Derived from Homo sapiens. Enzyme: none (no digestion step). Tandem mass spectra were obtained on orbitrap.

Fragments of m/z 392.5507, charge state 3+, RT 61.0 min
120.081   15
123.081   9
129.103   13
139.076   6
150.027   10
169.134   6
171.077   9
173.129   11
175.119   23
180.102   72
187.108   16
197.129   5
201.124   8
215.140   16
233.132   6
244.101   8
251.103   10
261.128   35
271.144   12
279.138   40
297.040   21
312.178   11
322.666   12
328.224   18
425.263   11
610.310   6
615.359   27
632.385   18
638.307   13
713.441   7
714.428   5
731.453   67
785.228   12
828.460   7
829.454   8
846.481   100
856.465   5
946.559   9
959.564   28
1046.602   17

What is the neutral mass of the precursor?
First m/z − 1.00728, then × 3: 1174.630 Da.

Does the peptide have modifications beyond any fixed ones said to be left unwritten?
Negative.

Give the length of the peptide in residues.
10 residues.

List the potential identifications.
ESLDVSRLTR
Match probability: 0.99
Lower-ranked matches: none

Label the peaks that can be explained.
173.129 (int SL-CO), 175.119 (y1), 187.108 (int VS), 197.129 (int LT-H2O), 201.124 (int SL), 215.140 (int LT), 615.359 (y5-NH3), 632.385 (y5), 713.441 (y6-H2O), 714.428 (y6-NH3), 731.453 (y6), 829.454 (y7-NH3), 846.481 (y7), 959.564 (y8), 1046.602 (y9)

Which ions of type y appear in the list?
y1, y5, y6, y7, y8 and y9.

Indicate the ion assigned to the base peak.
The ion y7 accounts for m/z 846.481: the last 7 residues (DVSRLTR), charge 1+.